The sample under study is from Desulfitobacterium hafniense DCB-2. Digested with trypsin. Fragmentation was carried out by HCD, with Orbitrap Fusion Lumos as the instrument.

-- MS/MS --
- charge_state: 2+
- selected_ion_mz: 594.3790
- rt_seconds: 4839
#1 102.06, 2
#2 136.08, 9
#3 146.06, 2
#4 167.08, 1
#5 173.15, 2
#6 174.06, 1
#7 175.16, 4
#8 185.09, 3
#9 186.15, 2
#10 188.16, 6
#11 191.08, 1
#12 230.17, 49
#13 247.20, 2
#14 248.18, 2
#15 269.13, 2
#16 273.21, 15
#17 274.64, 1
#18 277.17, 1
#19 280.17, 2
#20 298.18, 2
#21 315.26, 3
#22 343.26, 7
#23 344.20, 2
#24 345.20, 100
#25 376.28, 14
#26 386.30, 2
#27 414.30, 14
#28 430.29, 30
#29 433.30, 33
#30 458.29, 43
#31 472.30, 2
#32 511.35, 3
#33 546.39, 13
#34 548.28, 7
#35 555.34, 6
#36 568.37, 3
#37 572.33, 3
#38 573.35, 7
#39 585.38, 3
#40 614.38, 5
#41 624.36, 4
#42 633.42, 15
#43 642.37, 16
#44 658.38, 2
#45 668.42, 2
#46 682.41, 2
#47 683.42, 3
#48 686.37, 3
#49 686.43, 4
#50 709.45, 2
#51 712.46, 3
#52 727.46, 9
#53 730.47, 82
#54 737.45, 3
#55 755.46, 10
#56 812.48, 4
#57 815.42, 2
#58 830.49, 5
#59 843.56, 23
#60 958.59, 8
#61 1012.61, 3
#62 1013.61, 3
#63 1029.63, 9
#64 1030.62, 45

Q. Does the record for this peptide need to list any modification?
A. Yes. To be listed: a TMT 6/10/11-plex tag on the N-terminus and a TMT 6/10/11-plex tag on K7.

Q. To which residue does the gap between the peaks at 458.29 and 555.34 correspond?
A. The distance between the peaks is 97.05, which fits the residue mass of proline (P), 97.05.

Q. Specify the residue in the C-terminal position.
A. Lysine, K.

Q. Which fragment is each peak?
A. 167.08 = int. PS-H2O | 185.09 = int. PS | 230.17 = whole tag | 280.17 = int. LPS-H2O | 298.18 = int. LPS | 345.20 = b1 | 376.28 = y1 | 430.29 = a2 | 433.30 = y2 | 458.29 = b2 | 546.39 = y3 | 555.34 = b3 | 585.38 = precursor-H2O^2 | 614.38 = a4 | 624.36 = b4-H2O | 633.42 = y4 | 642.37 = b4 | 712.46 = y5-H2O | 727.46 = a5 | 730.47 = y5 | 737.45 = b5-H2O | 755.46 = b5 | 812.48 = b6 | 843.56 = y6

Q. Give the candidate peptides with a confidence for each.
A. (+229.16)-DLPSIGK(+229.16) (confident, 99%)

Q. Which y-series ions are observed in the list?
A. y1, y2, y3, y4, y5 and y6.

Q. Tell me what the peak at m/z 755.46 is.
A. At m/z 755.46: b5, corresponding to the first 5 residues (DLPSI), charge 1+.

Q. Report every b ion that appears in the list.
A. b1, b2, b3, b4, b5 and b6.